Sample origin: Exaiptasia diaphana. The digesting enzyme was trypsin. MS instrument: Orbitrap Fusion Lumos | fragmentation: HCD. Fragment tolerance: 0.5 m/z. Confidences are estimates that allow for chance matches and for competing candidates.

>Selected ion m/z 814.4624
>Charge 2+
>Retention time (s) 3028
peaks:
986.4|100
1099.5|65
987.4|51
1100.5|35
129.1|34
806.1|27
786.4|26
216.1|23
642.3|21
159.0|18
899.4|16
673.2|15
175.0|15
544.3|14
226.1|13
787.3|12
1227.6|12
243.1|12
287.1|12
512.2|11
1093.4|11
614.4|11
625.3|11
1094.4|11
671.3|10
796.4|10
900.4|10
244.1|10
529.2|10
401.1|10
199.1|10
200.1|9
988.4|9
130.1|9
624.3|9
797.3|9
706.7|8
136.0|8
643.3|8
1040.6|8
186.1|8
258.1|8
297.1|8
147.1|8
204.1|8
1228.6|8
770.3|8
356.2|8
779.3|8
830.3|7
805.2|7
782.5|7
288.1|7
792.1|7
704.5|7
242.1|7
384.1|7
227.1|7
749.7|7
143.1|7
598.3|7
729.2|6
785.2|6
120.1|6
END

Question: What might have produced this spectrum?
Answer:
- TNANKISILEQQIR, 99%

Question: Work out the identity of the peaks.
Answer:
ion	m/z
y8	986.4
y9	1099.5
y8 isotope	987.4
y9 isotope	1100.5
y6	786.4
b2	216.1
b6	642.3
y7	899.4
y5	673.2
y1	175.0
y4	544.3
y6 isotope	787.3
y10	1227.6
b3	287.1
b5-NH3	512.2
y10(2+) or a6	614.4
b6-NH3	625.3
y11(2+)	671.3
y7 isotope	900.4
b5	529.2
b4	401.1
b2-NH3	199.1
b6-H2O	624.3
b6 isotope	643.3
y10 isotope	1228.6
b4-NH3	384.1
b7	729.2

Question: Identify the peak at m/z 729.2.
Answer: The annotation at m/z 729.2 is b7, which stands for the first 7 residues (TNANKIS), charge 1+.

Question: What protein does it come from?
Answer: Uncharacterized protein (A0A913WWE5), residues 1446 to 1459.

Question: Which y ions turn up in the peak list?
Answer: y1, y4, y5, y6, y7, y8, y9, y10 and y11.